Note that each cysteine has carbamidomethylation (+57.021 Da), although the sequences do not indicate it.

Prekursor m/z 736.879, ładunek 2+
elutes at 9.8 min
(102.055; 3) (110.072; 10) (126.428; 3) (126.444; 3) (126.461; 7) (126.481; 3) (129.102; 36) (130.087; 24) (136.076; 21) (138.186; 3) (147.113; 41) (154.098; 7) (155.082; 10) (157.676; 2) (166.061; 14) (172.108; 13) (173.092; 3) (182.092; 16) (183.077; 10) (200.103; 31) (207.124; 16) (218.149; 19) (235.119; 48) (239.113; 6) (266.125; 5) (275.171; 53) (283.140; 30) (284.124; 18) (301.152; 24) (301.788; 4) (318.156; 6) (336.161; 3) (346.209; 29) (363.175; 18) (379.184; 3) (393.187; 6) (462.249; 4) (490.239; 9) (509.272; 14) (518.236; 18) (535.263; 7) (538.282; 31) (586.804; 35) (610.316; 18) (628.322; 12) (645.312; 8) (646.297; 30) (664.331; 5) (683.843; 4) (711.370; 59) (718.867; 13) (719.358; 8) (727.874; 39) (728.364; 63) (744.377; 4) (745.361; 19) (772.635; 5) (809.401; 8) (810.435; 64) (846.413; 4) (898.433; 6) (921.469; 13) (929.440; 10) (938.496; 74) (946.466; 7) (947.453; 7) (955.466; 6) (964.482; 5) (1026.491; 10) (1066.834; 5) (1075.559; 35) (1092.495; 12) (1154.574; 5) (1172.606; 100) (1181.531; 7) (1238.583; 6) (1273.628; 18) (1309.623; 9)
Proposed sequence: QATPHQVTTYAGAK, 99%
Theoretical neutral mass: 1471.7419 Da
Matched intensity: 86%
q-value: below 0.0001
From protein: Linoleate diol synthase (SMACR_09193, A0A8S9A3N1)
Ion assignments: imm H (110.072) | y1-H2O (129.102) | y1-NH3 (130.087) | imm Y (136.076) | y1 (147.113) | AT-H2O internal (155.082) | a2 (172.108) | AT internal (173.092) | b2-H2O (182.092) | b2-NH3 (183.077) | b2 (200.103) | PH-CO internal (207.124) | y2 (218.149) | PH internal (235.119) | HQ internal (266.125) | y3 (275.171) | b3-H2O (283.140) | b3-NH3 (284.124) | b3 (301.152) | y4 (346.209) | PHQ internal (363.175) | PHQV internal (462.249) | y5 (509.272) | b5-NH3 (518.236) | b5 (535.263) | y10++ (538.282) | y11++ (586.804) | y6 (610.316) | y12-H2O++ (628.322) | b6-H2O (645.312) | b6-NH3 (646.297) | y13-NH3++ (664.331) | y7 (711.370) | p-H2O++ (727.874) | p-NH3++ (728.364) | b7-H2O (744.377) | b7-NH3 (745.361) | y8 (810.435) | b8-NH3 (846.413) | y9-NH3 (921.469) | y9 (938.496) | b9-H2O (946.466) | b9-NH3 (947.453) | b9 (964.482) | y10 (1075.559) | y11 (1172.606) | b12-NH3 (1238.583) | b13-NH3 (1309.623)

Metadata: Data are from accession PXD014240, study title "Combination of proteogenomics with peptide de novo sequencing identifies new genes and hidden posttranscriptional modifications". The sample comes from Sordaria macrospora. Recorded for this sample: strain: R19027 (wild type); genotype: wild type; genome: PRJNA391581; material: mycelium; time: 7 days; medium: BMM liquid medium; method: trypsin digestion, pH 8. The protease here was trypsin.